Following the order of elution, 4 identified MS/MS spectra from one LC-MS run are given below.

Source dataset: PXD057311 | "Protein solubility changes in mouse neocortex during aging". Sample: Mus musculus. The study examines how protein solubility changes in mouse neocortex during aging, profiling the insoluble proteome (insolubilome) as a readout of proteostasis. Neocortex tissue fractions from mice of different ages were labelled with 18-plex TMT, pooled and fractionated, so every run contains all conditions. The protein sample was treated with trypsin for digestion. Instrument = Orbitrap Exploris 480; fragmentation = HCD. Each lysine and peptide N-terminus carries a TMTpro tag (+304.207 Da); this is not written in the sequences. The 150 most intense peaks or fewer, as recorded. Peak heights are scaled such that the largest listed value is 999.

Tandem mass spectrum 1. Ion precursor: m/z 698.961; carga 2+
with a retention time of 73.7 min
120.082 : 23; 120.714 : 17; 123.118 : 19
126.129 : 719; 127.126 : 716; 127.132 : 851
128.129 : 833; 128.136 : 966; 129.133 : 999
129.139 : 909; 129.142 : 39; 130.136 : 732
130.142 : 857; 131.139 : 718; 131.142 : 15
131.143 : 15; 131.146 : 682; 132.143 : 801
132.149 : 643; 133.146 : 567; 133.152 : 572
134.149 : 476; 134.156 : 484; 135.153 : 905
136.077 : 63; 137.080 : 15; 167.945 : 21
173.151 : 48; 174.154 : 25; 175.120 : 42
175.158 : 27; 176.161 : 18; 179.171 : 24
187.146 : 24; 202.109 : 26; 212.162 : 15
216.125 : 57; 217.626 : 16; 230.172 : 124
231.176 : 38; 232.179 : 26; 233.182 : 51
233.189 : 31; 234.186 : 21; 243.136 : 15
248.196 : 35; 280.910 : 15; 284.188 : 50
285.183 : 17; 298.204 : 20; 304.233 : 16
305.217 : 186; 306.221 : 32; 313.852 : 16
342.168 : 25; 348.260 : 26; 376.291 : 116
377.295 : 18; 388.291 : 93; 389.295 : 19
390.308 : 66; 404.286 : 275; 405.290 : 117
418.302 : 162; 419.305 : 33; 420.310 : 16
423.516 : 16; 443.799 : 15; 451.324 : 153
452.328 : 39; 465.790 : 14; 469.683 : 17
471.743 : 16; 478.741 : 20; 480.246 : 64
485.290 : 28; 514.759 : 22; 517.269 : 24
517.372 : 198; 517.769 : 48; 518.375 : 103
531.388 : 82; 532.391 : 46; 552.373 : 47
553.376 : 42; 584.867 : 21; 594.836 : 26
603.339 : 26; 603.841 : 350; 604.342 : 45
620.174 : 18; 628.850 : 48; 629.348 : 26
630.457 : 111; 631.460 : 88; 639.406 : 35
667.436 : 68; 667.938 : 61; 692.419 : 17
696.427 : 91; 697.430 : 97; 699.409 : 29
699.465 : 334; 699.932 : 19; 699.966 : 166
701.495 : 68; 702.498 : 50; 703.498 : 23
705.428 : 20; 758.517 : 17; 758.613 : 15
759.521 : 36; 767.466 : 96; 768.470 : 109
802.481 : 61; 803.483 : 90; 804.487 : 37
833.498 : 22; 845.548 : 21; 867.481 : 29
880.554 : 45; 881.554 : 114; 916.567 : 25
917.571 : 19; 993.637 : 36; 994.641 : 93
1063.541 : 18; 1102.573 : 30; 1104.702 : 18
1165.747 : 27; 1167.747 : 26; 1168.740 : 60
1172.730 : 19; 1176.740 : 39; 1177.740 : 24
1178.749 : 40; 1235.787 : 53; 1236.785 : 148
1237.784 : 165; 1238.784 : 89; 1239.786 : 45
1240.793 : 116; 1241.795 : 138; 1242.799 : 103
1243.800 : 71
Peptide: VILAGSTK - high
Molecular formula: C51[13C]14H115N11[15N]4O17
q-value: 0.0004
Order not fixed by the main ion series: none
Identified fragments: 126.129 -> tag reporter, 127.126 -> tag reporter, 127.132 -> tag reporter, 128.129 -> tag reporter, 128.136 -> tag reporter, 129.133 -> tag reporter, 129.139 -> tag reporter, 129.142 -> tag reporter, 130.136 -> tag reporter, 130.142 -> tag reporter, 131.139 -> tag reporter, 131.142 -> tag reporter, 131.143 -> tag reporter, 131.146 -> tag reporter, 132.143 -> tag reporter, 132.149 -> tag reporter, 133.146 -> tag reporter, 133.152 -> tag reporter, 134.149 -> tag reporter, 134.156 -> tag reporter, 135.153 -> tag reporter, 305.217 -> tag ion, 306.221 -> tag ion 13C, 376.291 -> a1, 377.295 -> a1 13C, 404.286 -> b1, 405.290 -> b1 13C, 451.324 -> y1, 452.328 -> y1 13C, 517.372 -> b2, 518.375 -> b2 13C, 552.373 -> y2, 630.457 -> b3, 631.460 -> b3 13C, 639.406 -> y3, 696.427 -> y4, 701.495 -> b4, 702.498 -> b4 13C, 703.498 -> b4 13C2, 758.517 -> b5, 767.466 -> y5, 845.548 -> b6, 880.554 -> y6, 993.637 -> y7

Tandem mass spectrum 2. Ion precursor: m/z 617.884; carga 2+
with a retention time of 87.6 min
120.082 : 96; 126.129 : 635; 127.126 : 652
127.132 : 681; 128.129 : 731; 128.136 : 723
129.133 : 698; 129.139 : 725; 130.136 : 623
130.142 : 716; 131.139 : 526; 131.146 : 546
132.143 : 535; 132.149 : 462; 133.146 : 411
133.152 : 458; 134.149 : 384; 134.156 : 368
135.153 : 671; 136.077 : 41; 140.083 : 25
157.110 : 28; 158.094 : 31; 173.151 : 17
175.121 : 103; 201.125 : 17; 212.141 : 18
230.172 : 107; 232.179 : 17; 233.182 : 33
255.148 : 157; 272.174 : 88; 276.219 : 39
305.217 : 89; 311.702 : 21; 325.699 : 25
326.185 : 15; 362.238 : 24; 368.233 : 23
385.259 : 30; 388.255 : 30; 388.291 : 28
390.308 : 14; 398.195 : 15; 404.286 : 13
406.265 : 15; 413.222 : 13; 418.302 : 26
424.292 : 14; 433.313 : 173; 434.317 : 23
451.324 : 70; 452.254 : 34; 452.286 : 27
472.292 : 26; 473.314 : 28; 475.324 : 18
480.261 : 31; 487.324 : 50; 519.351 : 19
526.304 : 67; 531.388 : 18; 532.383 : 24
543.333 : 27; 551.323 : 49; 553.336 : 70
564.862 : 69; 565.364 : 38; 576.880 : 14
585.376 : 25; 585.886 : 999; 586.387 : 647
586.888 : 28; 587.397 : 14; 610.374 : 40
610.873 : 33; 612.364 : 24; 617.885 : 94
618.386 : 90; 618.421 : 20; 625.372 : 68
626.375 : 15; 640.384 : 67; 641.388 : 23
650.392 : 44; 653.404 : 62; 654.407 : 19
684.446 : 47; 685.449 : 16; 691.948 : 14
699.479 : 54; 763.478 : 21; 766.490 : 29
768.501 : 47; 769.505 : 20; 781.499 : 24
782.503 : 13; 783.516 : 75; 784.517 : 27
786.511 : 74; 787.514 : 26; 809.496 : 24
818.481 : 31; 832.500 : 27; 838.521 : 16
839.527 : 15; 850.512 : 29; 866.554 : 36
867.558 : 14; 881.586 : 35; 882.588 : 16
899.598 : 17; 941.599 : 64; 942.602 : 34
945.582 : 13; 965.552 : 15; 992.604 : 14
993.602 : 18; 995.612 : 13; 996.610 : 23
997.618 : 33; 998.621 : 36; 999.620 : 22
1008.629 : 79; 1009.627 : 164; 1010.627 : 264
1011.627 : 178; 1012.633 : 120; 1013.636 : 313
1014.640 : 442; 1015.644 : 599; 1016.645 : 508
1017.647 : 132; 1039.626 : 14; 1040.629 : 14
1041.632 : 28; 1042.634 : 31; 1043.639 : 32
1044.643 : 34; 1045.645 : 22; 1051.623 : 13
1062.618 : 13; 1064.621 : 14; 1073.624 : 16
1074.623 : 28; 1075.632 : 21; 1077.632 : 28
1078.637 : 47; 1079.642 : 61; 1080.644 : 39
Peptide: M[Oxidation]VVLSLPR - fairly high
Molecular formula: C49[13C]7H100N12[15N]2O14S
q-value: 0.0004
Order not fixed by the main ion series: none
Identified fragments: 126.129 -> tag reporter, 127.126 -> tag reporter, 127.132 -> tag reporter, 128.129 -> tag reporter, 128.136 -> tag reporter, 129.133 -> tag reporter, 129.139 -> tag reporter, 130.136 -> tag reporter, 130.142 -> tag reporter, 131.139 -> tag reporter, 131.146 -> tag reporter, 132.143 -> tag reporter, 132.149 -> tag reporter, 133.146 -> tag reporter, 133.152 -> tag reporter, 134.149 -> tag reporter, 134.156 -> tag reporter, 135.153 -> tag reporter, 157.110 -> y1-H2O, 158.094 -> y1-NH3, 175.121 -> y1, 255.148 -> y2-NH3, 272.174 -> y2, 305.217 -> tag ion, 368.233 -> y3-NH3, 385.259 -> y3, 452.254 -> b1, 472.292 -> y4, 487.324 -> b2-CH4SO, 551.323 -> b2, 585.376 -> y5, 585.886 -> precursor-CH4SO^2, 586.387 -> precursor-CH4SO^2 13C, 586.888 -> precursor-CH4SO^2 13C2, 617.885 -> precursor^2, 618.386 -> precursor^2 13C, 650.392 -> b3, 684.446 -> y6, 685.449 -> y6 13C, 699.479 -> b4-CH4SO, 763.478 -> b4, 766.490 -> y7-NH3, 783.516 -> y7, 784.517 -> y7 13C, 786.511 -> b5-CH4SO, 787.514 -> b5-CH4SO 13C, 832.500 -> b5-H2O, 850.512 -> b5, 899.598 -> b6-CH4SO, 945.582 -> b6-H2O, 1042.634 -> b7-H2O, 1043.639 -> b7-H2O 13C, 1044.643 -> b7-H2O 13C2, 1045.645 -> b7-H2O 13C3

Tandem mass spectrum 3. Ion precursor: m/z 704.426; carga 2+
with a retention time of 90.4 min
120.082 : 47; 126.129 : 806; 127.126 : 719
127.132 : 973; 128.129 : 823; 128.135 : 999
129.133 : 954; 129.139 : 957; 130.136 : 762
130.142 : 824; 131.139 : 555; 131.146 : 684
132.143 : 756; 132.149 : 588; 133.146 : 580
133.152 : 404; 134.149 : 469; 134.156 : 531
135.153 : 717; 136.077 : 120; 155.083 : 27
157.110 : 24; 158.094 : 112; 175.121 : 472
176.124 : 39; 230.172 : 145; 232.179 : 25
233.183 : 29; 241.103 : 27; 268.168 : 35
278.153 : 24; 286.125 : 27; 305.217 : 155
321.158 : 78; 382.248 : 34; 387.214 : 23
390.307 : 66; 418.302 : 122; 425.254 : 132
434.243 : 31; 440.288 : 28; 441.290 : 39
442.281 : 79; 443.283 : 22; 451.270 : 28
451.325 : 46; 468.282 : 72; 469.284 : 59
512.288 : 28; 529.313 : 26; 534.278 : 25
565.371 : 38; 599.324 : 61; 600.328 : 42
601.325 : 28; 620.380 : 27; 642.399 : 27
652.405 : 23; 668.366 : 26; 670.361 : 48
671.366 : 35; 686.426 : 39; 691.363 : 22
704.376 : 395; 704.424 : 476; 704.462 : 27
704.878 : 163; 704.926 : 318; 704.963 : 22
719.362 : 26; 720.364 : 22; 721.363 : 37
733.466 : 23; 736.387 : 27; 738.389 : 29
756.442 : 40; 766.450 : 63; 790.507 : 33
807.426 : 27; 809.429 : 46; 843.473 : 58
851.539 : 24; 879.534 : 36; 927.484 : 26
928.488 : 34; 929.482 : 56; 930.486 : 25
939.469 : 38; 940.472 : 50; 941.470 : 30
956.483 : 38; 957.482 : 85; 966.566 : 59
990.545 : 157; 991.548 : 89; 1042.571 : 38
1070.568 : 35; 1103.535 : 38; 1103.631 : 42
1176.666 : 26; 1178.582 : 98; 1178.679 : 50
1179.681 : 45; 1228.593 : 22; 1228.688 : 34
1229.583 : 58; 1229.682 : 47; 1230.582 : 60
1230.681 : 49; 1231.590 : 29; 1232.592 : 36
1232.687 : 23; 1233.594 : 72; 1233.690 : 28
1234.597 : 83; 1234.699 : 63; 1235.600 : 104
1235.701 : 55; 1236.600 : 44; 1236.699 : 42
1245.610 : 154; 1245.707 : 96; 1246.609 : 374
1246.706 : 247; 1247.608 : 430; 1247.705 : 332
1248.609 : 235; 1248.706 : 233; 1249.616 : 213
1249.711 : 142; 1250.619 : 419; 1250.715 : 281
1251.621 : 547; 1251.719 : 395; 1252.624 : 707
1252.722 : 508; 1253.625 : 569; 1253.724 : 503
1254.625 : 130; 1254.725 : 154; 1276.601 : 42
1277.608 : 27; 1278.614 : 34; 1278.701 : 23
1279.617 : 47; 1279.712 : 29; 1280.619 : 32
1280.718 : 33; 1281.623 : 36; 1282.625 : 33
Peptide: IFSGGLSPGLR - high
Molecular formula: C58[13C]7H107N15[15N]2O17
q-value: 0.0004
Order not fixed by the main ion series: P8-L10
Identified fragments: 120.082 -> imm F, 126.129 -> tag reporter, 127.126 -> tag reporter, 127.132 -> tag reporter, 128.129 -> tag reporter, 128.135 -> tag reporter, 129.133 -> tag reporter, 129.139 -> tag reporter, 130.136 -> tag reporter, 130.142 -> tag reporter, 131.139 -> tag reporter, 131.146 -> tag reporter, 132.143 -> tag reporter, 132.149 -> tag reporter, 133.146 -> tag reporter, 133.152 -> tag reporter, 134.149 -> tag reporter, 134.156 -> tag reporter, 135.153 -> tag reporter, 157.110 -> y1-H2O, 158.094 -> y1-NH3, 175.121 -> y1, 176.124 -> y1 13C, 305.217 -> tag ion, 390.307 -> a1, 418.302 -> b1, 425.254 -> y4-NH3, 442.281 -> y4, 443.283 -> y4 13C, 512.288 -> y5-NH3, 529.313 -> y5, 565.371 -> b2, 642.399 -> y6, 652.405 -> b3, 704.424 -> precursor^2, 704.926 -> precursor^2 13C, 756.442 -> y8, 766.450 -> b5, 843.473 -> y9, 851.539 -> a6, 879.534 -> b6, 966.566 -> b7, 990.545 -> y10, 991.548 -> y10 13C

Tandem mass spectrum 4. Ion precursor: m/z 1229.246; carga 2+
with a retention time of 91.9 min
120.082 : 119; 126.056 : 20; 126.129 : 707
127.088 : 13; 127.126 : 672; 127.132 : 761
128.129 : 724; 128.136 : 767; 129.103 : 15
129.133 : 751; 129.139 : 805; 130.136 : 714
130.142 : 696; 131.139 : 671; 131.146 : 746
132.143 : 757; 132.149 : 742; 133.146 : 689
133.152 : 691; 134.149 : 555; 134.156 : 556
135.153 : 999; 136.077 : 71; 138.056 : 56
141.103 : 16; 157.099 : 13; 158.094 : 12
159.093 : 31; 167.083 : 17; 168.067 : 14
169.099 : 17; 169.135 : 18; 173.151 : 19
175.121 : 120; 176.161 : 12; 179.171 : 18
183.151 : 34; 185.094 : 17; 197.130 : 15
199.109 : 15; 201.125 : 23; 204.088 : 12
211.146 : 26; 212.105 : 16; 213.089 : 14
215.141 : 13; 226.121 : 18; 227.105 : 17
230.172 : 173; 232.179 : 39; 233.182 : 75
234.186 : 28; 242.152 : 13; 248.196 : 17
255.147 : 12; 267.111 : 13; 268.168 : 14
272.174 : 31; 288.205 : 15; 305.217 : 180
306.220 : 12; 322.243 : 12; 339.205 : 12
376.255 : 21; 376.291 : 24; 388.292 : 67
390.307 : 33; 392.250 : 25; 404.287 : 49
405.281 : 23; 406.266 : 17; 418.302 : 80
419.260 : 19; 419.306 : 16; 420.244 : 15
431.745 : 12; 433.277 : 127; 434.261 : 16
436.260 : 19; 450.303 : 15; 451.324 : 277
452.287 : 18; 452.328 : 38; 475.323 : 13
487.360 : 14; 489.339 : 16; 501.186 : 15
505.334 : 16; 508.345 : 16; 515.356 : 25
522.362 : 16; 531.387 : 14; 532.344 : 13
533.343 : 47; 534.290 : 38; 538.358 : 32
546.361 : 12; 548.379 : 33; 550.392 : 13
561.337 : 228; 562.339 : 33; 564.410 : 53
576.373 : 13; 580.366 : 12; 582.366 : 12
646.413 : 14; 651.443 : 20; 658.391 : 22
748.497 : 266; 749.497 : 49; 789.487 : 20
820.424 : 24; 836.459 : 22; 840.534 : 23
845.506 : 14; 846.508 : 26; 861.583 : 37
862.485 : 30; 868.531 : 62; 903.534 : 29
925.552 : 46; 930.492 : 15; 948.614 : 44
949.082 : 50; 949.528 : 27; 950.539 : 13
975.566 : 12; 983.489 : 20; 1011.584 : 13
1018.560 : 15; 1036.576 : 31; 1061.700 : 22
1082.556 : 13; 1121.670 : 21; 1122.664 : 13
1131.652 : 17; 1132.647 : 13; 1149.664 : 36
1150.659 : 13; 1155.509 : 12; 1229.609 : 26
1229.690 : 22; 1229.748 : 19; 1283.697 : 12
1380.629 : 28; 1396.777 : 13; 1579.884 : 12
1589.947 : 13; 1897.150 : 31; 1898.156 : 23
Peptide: QQPPLGPSSSLLSLPSLK - high
Molecular formula: C99[13C]14H191N23[15N]4O32
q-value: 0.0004
Order not fixed by the main ion series: P4-L5, P7-S10
Identified fragments: 126.129 -> tag reporter, 127.126 -> tag reporter, 127.132 -> tag reporter, 128.129 -> tag reporter, 128.136 -> tag reporter, 129.133 -> tag reporter, 129.139 -> tag reporter, 130.136 -> tag reporter, 130.142 -> tag reporter, 131.139 -> tag reporter, 131.146 -> tag reporter, 132.143 -> tag reporter, 132.149 -> tag reporter, 133.146 -> tag reporter, 133.152 -> tag reporter, 134.149 -> tag reporter, 134.156 -> tag reporter, 135.153 -> tag reporter, 268.168 -> int PLG, 305.217 -> tag ion, 306.220 -> tag ion 13C, 405.281 -> a1, 433.277 -> b1, 436.260 -> int QPPL, 451.324 -> y1, 452.328 -> y1 13C, 533.343 -> a2, 561.337 -> b2, 562.339 -> b2 13C, 564.410 -> y2, 651.443 -> y3, 658.391 -> b3, 748.497 -> y4, 749.497 -> y4 13C, 840.534 -> a5, 861.583 -> y5, 868.531 -> b5, 925.552 -> b6, 948.614 -> y6, 949.082 -> y16^2, 1061.700 -> y7, 1283.697 -> b10, 1396.777 -> b11, 1579.884 -> b13-NH3, 1589.947 -> y13, 1897.150 -> y16, 1898.156 -> y16 13C